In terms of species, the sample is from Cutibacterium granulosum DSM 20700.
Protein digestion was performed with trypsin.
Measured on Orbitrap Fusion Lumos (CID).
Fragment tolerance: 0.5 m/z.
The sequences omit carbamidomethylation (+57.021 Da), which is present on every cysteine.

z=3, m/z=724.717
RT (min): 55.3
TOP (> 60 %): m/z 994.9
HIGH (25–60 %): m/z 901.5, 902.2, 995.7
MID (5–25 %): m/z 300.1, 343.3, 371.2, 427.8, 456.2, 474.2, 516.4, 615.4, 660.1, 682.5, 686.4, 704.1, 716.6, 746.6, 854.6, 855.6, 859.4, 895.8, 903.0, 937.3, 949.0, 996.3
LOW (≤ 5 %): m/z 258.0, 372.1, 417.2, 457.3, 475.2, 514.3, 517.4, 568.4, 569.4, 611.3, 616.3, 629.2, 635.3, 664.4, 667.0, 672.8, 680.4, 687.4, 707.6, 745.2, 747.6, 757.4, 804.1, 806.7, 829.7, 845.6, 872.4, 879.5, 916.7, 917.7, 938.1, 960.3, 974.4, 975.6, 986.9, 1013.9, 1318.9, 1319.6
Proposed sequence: AIDAPVIHVN(deam)GDDPAAVVQAAK
Conf.: 85%
Mods: deamidation on N10
Bonds covered: 10 of 21
Protein match: Alpha-ketoglutarate decarboxylase (kgd, U1F1W3)
Protein positions: 736-757
Taxon: Cutibacterium granulosum
Neutral mass: 2171.129 Da
Stretches of unproven order: A1-I2, P5-I7, H8-V9, N10-D13, Q19-K22
Peak identities:
* 300.1 = b3
* 371.2 = b4
* 372.1 = b4 isotope
* 417.2 = y4
* 427.8 = y9 2+
* 516.4 = y5 or b10 2+
* 615.4 = y6
* 616.3 = y6 isotope
* 680.4 = b7
* 686.4 = y7
* 687.4 = y7 isotope
* 757.4 = y8
* 854.6 = y9
* 855.6 = y9 isotope
* 901.5 = y18 2+
* 916.7 = b9
* 917.7 = b9 isotope
* 937.3 = y19 2+
* 994.9 = y20 2+